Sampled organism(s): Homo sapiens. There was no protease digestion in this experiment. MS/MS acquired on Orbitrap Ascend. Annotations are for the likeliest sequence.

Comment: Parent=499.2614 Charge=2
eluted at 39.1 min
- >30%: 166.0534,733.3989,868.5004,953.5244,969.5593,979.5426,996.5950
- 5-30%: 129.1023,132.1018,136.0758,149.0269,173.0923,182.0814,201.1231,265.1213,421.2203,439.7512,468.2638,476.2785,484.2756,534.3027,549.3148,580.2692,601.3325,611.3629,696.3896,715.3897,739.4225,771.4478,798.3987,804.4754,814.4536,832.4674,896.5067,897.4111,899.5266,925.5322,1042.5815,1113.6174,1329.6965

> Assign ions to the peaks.
y1 (166.0534), y2-CH4SO (201.1231), y2 (265.1213), b4 (421.2203), b5 (534.3027), b7-H2O (715.3897), b7 (733.3989), a8 (804.4754), b8-H2O (814.4536), b8 (832.4674)

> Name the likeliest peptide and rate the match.
SPHVIQAVM(ox) (prob. 0.99)

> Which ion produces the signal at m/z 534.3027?
The ion observed at m/z 534.3027 is b5. It represents the first 5 residues (SPHVI), charge 1+.

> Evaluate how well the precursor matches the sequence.
That is an error of +2.0 ppm, since the calculated m/z is 499.2604.